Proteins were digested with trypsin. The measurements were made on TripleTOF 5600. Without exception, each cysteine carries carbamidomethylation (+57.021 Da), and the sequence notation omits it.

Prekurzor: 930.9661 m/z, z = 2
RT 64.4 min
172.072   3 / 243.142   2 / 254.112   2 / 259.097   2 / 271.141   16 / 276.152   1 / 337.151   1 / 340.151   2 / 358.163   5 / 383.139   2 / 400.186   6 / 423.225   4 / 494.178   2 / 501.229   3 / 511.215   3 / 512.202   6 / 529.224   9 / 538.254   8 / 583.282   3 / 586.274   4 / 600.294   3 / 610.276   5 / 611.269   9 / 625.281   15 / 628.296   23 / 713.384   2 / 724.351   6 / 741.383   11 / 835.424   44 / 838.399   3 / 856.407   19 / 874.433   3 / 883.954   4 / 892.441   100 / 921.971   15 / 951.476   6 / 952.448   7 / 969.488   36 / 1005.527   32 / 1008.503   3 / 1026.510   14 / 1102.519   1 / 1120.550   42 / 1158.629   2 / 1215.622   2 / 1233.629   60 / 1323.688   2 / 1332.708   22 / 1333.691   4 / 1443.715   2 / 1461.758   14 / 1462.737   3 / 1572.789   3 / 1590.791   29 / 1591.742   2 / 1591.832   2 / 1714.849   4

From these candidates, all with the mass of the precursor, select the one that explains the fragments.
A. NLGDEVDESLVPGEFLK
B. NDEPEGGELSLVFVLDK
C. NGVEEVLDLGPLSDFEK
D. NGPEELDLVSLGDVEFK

C, i.e. NGVEEVLDLGPLSDFEK. Ion matches (b and y): 7 for A, 1 for B, 23 for C and 3 for D.

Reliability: confident, 99%
Peaks accounted for: 276.152 [y2] | 423.225 [y3] | 538.254 [y4] | 625.281 [y5] | 835.424 [y7] | 892.441 [y8] | 1005.527 [y9] | 1120.550 [y10] | 1233.629 [y11] | 1332.708 [y12] | 1461.758 [y13] | 1590.791 [y14] | 172.072 [b2] | 271.141 [b3] | 400.186 [b4] | 529.224 [b5] | 628.296 [b6] | 741.383 [b7] | 856.407 [b8] | 969.488 [b9] | 1026.510 [b10] | 1323.688 [b13] | 1714.849 [b16] | 874.433 [y8-H2O] | 1215.622 [y11-H2O] | 1443.715 [y13-H2O] | 1572.789 [y14-H2O] | 254.112 [b3-NH3] | 511.215 [b5-H2O] | 512.202 [b5-NH3] | 610.276 [b6-H2O] | 611.269 [b6-NH3] | 724.351 [b7-NH3] | 838.399 [b8-H2O] | 951.476 [b9-H2O] | 952.448 [b9-NH3] | 1008.503 [b10-H2O] | 243.142 [a3] | 501.229 [a5] | 713.384 [a7] | 921.971 [p-H2O^2+] | 340.151 [int VEE-H2O] | 358.163 [int VEE]